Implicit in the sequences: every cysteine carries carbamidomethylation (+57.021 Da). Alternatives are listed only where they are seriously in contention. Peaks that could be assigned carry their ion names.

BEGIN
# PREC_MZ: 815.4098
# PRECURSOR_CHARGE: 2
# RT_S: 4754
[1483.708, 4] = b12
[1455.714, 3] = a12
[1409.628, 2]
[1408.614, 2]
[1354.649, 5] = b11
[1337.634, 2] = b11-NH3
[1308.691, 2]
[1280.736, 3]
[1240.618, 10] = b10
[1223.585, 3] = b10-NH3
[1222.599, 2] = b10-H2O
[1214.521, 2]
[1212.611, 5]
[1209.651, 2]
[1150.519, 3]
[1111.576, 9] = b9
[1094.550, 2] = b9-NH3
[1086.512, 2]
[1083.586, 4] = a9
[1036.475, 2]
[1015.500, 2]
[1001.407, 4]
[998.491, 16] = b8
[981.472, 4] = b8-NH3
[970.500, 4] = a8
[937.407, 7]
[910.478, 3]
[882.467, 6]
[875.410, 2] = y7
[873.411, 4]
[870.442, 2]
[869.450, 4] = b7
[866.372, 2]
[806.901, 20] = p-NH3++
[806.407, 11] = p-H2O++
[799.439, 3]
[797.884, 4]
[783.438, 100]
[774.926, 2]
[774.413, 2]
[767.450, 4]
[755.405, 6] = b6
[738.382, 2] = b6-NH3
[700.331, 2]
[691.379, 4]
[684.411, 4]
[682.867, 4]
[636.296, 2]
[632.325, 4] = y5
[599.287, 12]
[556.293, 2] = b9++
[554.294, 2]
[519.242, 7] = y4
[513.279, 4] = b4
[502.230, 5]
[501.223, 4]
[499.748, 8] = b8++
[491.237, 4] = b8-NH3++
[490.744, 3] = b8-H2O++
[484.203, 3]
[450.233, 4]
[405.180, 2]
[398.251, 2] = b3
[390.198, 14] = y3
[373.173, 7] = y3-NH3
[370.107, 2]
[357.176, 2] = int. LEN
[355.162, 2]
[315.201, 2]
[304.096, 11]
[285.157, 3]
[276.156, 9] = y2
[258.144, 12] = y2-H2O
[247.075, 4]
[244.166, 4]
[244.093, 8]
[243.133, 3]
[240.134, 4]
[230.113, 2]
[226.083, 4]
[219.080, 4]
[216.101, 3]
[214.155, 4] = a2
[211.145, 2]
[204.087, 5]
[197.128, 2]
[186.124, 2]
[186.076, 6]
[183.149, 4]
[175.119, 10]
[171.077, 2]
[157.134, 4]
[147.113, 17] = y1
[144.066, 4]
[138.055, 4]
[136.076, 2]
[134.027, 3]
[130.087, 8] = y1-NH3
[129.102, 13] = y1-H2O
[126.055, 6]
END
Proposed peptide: QIRDLENELENEK
Estimated confidence: 99%
PTMs: none; Formula: C67H112N20O27; Bond coverage: 9 of 12; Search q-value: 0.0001; Protein's organism: Caenorhabditis elegans
Likely also present: DMGLNVAM[+15.9949]M[+15.9949]ADSTSR (2+, m/z 815.85): y1 175.119, b2 247.075, b3 304.096, y4 450.233, y6 636.296, y9 1001.407, y11 1214.521

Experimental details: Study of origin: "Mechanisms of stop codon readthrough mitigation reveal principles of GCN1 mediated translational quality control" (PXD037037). The study's record names Caenorhabditis elegans and Homo sapiens. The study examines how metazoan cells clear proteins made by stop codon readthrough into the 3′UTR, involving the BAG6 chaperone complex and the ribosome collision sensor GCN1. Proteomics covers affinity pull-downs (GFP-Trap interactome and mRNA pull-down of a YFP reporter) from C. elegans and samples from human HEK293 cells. Proteolytic enzyme: trypsin. MS/MS on Q Exactive HF, fragmentation by HCD.